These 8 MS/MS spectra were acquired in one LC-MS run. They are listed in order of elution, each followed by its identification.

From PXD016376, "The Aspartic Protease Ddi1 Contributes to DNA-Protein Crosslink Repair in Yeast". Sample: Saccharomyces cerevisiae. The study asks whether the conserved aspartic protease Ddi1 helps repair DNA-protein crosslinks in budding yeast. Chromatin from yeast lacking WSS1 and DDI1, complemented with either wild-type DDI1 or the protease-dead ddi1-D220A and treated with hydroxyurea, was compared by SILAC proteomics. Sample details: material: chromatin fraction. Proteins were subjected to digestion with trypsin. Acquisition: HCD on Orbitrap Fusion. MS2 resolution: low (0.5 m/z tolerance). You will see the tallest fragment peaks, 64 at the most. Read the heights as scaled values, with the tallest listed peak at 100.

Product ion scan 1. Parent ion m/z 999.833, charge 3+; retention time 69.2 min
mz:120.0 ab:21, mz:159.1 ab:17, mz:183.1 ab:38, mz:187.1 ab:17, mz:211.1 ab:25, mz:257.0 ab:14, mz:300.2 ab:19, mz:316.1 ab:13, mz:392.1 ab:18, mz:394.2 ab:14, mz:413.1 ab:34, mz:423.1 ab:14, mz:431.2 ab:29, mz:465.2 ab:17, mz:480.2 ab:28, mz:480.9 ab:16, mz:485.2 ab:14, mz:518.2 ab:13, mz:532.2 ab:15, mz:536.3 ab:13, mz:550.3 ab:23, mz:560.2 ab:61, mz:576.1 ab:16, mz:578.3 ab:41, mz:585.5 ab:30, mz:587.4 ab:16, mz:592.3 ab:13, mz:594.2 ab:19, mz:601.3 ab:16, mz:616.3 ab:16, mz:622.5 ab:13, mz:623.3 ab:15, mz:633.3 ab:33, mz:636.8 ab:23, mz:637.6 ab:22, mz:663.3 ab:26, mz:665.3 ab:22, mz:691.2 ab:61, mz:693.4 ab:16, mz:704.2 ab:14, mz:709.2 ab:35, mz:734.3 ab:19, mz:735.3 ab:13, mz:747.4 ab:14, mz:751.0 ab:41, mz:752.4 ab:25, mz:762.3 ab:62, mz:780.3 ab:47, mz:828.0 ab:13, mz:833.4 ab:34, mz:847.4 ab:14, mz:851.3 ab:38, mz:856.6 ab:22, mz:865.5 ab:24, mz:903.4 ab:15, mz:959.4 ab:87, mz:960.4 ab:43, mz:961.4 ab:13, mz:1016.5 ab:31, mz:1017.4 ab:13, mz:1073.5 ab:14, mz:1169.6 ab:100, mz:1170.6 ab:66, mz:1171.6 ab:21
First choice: FDFENHLIGGAAIDATGVPLPDEALEASK, probability 0.90
Monoisotopic mass: 2996.4767 Da
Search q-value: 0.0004
Protein's organism: Saccharomyces cerevisiae
Neutral mass: 2996.477 Da
Peaks accounted for:
1169.6 → y11
959.4 → y9
1170.6 → y11 M+1
960.4 → y9 M+1
751.0 → b14^2+
1016.5 → b8
585.5 → y11^2+
480.2 → y9^2+
865.5 → b17^2+
636.8 → b12^2+
856.6 → b17-18^2+
120.0 → Imm-F
392.1 → b3-18
693.4 → b13^2+
601.3 → b11^2+ or y6-17
903.4 → b7
1073.5 → b9
747.4 → y7
828.0 → b16-18^2+
1017.4 → b8 M+1

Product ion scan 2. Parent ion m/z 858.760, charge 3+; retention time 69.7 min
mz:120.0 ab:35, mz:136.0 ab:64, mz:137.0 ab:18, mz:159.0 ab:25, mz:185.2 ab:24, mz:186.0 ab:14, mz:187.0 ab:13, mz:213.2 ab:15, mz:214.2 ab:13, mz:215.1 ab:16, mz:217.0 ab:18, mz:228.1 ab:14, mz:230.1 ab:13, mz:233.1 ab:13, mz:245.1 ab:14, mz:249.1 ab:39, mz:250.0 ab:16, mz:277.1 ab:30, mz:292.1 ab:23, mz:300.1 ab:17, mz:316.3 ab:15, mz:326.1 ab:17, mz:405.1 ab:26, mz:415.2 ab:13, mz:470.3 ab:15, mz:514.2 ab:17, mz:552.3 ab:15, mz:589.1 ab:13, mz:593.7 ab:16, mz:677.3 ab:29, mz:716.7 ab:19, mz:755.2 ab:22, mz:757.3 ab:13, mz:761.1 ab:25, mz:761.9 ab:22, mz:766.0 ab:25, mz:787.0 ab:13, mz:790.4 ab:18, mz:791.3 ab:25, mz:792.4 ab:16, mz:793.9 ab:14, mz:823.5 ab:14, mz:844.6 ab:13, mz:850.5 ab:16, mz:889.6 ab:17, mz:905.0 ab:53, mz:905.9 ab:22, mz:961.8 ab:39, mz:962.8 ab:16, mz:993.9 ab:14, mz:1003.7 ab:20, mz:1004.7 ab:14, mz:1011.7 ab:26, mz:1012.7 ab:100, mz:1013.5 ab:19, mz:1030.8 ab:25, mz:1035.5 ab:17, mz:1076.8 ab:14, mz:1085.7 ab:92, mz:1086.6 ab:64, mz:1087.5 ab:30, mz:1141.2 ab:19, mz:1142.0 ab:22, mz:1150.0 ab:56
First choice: IYQFTLYDRELNEVINQMER, probability 0.90
Monoisotopic mass: 2573.2584 Da
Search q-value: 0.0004
Protein's organism: Saccharomyces cerevisiae
Neutral mass: 2573.258 Da
Peaks accounted for:
1085.7 → y17^2+
136.0 → Imm-Y
1150.0 → y18^2+
905.0 → y14^2+
249.1 → a2
961.8 → y15^2+
120.0 → Imm-F
277.1 → b2
677.3 → y5
405.1 → b3
766.0 → y12^2+
790.4 → y6
889.6 → y7
552.3 → b4
823.5 → y13^2+

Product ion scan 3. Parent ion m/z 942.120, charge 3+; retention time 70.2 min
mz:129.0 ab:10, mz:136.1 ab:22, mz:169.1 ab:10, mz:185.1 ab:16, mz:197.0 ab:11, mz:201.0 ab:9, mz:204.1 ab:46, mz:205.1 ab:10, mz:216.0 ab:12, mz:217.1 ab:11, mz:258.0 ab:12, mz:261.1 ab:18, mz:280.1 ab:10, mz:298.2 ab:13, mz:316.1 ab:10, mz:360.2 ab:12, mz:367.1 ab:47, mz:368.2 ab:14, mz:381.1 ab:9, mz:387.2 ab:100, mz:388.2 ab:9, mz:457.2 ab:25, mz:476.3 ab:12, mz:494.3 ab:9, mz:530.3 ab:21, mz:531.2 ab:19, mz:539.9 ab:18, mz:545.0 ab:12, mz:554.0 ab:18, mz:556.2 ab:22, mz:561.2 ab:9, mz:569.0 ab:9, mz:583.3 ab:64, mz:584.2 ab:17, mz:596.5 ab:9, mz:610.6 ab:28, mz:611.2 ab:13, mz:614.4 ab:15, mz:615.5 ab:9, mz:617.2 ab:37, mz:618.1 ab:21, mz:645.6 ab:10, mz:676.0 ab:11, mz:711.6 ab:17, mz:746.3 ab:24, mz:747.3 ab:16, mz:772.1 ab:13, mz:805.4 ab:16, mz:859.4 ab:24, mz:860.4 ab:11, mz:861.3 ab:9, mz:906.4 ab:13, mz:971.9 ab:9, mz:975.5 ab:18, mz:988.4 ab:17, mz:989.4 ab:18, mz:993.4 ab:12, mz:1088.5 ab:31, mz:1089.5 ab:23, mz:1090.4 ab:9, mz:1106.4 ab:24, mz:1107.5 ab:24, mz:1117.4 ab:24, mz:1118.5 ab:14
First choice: VYLEHYTSILMAASQEELESYYGK, probability 0.99
Monoisotopic mass: 2823.3313 Da
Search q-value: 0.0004
Protein's organism: Saccharomyces cerevisiae
Neutral mass: 2823.338 Da
Peaks accounted for:
367.1 → y3
204.1 → y2
617.2 → y5
1088.5 → b9-18
610.6 → b10^2+
746.3 → y6
1106.4 → b9
859.4 → y7
1117.4 → y9
1089.5 → b9-18 M+1
136.1 → Imm-Y
530.3 → y4
554.0 → b9^2+
711.6 → b12^2+
988.4 → y8
805.4 → b6
368.2 → y3 M+1
1118.5 → y9 M+1
906.4 → b7
993.4 → b8
676.0 → b11^2+
860.4 → y7 M+1

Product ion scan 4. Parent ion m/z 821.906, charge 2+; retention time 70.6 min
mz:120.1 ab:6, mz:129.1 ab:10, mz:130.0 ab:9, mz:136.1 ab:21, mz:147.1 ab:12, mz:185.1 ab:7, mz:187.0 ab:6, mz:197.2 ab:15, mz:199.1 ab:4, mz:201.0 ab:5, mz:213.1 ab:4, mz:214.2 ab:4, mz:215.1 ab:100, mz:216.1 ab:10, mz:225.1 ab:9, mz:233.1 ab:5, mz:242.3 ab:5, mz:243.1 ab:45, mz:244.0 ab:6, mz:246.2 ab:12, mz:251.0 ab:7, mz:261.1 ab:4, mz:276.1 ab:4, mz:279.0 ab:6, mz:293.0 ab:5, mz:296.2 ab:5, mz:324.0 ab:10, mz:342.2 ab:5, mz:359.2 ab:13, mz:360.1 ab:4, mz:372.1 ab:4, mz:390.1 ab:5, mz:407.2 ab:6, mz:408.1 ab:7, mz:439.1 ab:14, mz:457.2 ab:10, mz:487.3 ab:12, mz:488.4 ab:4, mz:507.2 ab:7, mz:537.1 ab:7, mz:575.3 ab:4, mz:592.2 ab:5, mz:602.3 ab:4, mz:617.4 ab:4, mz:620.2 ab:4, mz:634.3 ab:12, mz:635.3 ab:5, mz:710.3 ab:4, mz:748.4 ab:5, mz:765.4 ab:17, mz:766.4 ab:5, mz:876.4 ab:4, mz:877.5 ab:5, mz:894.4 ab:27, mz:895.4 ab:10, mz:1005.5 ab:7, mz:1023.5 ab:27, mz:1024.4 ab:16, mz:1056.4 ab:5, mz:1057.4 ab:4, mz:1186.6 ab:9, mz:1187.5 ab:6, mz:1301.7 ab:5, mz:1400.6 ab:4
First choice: EIVDYEEMFQLVK, probability 0.99
Monoisotopic mass: 1641.7960 Da
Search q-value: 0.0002
Protein's organism: Saccharomyces cerevisiae
Neutral mass: 1641.797 Da
Peaks accounted for:
215.1 → a2
243.1 → b2
1023.5 → y8
894.4 → y7
136.1 → Imm-Y
765.4 → y6
1024.4 → y8 M+1
439.1 → b4-18
359.2 → y3
634.3 → y5
487.3 → y4
246.2 → y2
147.1 → y1
895.4 → y7 M+1
324.0 → b3-18
129.1 → y1-18
457.2 → b4
225.1 → b2-18
1186.6 → y9
1005.5 → y8-18
120.1 → Imm-F
1187.5 → y9 M+1
635.3 → y5 M+1
766.4 → y6 M+1
1301.7 → y10
592.2 → a5
620.2 → b5
1400.6 → y11
617.4 → y5-17
360.1 → y3 M+1
876.4 → y7-18
602.3 → b5-18
488.4 → y4 M+1

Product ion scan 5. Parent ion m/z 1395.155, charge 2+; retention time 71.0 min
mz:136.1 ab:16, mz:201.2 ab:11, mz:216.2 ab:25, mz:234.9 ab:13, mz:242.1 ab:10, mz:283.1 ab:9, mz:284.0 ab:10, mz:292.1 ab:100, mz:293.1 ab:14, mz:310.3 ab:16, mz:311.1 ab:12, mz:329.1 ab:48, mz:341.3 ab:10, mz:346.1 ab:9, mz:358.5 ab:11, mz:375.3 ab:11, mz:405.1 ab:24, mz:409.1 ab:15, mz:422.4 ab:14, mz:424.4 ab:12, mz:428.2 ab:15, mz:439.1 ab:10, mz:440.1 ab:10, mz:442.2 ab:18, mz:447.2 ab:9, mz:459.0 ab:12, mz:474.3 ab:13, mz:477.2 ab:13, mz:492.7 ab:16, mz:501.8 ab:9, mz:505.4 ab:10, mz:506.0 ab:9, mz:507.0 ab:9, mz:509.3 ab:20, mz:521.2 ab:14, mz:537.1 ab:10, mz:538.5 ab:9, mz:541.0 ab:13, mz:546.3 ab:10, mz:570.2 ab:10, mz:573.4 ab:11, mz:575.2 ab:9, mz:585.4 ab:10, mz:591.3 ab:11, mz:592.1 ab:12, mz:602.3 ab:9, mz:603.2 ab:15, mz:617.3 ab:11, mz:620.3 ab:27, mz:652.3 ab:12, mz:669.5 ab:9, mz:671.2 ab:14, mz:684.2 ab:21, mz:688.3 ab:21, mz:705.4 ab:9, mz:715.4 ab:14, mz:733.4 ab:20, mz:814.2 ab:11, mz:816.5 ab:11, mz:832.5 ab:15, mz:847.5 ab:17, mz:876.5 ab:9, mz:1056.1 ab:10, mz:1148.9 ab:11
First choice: YQLSQIVTEDPYNEDFYFQVYK, probability 0.99
Monoisotopic mass: 2788.2908 Da
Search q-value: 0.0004
Protein's organism: Saccharomyces cerevisiae
Neutral mass: 2788.295 Da
Peaks accounted for:
292.1 → b2
620.3 → b5
405.1 → b3
684.2 → y5
733.4 → b6
847.5 → y6
310.3 → y2
409.1 → y3
832.5 → b7
603.2 → b5-17
715.4 → b6-18
474.3 → b4-18
602.3 → b5-18
705.4 → a6

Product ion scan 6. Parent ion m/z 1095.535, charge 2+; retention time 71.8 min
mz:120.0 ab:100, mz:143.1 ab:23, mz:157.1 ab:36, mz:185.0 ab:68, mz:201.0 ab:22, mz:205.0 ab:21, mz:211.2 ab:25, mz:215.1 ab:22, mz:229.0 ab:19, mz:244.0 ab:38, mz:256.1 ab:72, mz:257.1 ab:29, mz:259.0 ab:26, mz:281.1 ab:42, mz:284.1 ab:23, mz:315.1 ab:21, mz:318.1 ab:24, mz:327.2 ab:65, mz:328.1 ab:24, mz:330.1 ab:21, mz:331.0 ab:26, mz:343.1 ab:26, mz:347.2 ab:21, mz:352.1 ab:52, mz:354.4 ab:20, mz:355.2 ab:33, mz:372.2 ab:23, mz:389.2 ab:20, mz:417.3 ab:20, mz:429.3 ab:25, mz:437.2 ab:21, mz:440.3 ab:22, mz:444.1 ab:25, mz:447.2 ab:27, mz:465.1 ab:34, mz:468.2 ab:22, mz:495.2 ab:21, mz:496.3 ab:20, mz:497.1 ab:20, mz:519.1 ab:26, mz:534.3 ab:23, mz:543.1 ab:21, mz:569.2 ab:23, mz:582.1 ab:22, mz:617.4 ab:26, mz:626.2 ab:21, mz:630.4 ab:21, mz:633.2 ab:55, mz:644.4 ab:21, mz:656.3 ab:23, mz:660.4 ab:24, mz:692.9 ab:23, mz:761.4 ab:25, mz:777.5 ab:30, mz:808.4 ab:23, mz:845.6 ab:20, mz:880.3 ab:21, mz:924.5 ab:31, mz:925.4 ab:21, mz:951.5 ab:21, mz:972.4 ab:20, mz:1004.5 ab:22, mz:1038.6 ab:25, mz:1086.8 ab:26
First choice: FGFIVMDGQGTLFGSVSGNTR, probability 0.90
Monoisotopic mass: 2189.0575 Da
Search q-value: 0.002
Protein's organism: Saccharomyces cerevisiae
Neutral mass: 2189.055 Da
Peaks accounted for:
633.2 → y6
352.1 → b3
157.1 → y1-18
465.1 → b4
924.5 → y9
777.5 → y8
447.2 → y4 or b4-18
1086.8 → p-18^2+
534.3 → y5
205.0 → b2
437.2 → a4
925.4 → y9 M+1

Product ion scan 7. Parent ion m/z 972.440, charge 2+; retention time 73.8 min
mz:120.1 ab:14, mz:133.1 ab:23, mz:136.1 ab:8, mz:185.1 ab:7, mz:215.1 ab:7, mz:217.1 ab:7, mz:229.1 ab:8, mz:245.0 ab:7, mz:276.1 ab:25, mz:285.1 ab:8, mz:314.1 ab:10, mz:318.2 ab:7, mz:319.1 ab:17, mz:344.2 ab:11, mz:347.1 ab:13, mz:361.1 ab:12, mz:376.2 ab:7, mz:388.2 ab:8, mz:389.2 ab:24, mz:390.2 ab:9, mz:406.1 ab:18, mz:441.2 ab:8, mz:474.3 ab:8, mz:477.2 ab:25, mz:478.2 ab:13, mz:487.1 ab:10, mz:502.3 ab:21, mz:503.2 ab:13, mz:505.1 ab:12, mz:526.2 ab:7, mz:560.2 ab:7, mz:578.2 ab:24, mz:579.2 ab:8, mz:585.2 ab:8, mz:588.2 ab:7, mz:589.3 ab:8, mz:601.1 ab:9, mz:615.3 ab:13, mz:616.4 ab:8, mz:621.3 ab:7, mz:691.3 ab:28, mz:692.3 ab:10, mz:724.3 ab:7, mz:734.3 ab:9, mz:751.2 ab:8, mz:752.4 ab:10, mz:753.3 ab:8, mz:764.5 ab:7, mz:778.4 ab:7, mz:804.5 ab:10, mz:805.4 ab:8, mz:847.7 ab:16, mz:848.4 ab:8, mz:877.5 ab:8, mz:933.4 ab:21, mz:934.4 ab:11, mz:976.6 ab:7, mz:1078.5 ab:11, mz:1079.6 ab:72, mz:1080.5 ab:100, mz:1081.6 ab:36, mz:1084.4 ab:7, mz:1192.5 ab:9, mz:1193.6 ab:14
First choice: TGC(+57.02)GEMDLFEILTAGSDK, probability 0.99
Monoisotopic mass: 1942.8652 Da
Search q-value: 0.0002
Protein's organism: Saccharomyces cerevisiae
Neutral mass: 1942.865 Da
Peaks accounted for:
1080.5 → y10
1081.6 → y10 M+1
691.3 → y7
477.2 → y5
578.2 → y6
389.2 → y4-17
933.4 → y9
406.1 → y4
319.1 → b3
1193.6 → y11
120.1 → Imm-F
505.1 → b5
934.4 → y9 M+1
487.1 → b5-18
692.3 → y7 M+1
804.5 → y8
579.2 → y6 M+1
388.2 → y4-18
751.2 → b7
245.0 → y2-17
376.2 → b4
560.2 → y6-18

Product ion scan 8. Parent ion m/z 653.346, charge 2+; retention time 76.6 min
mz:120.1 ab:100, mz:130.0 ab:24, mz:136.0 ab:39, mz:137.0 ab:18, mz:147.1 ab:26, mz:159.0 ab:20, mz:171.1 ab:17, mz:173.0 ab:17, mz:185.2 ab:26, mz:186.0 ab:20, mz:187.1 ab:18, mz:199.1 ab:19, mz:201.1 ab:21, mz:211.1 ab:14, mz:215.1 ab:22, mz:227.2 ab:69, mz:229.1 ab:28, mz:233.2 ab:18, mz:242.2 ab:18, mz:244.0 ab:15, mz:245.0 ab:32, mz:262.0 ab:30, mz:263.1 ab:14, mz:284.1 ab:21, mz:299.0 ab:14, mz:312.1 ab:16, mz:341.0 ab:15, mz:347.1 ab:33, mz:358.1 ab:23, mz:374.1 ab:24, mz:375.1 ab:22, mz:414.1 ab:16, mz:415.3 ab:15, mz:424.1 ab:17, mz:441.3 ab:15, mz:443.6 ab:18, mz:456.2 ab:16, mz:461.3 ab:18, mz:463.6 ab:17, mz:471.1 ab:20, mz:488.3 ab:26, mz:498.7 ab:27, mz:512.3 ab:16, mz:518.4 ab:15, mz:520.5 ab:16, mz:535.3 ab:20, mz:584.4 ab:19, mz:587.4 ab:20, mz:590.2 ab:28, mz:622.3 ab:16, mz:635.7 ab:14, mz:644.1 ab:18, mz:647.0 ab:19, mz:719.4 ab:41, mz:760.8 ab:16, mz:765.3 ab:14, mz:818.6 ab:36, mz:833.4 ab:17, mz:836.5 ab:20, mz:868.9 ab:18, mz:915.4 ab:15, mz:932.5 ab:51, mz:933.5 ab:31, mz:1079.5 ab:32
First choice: (+42.01)-ALFNVEGWSIK, probability 0.99
Monoisotopic mass: 1304.6765 Da
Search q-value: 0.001
Protein's organism: Saccharomyces cerevisiae
Neutral mass: 1304.677 Da
Peaks accounted for:
120.1 → Imm-F
227.2 → b2
932.5 → y8
719.4 → y6
818.6 → y7
347.1 → y3
1079.5 → y9
933.5 → y8 M+1
590.2 → y5
488.3 → b4
147.1 → y1
130.0 → y1-17
374.1 → b3
471.1 → b4-17
159.0 → Imm-W
587.4 → b5
199.1 → a2
242.2 → y2-18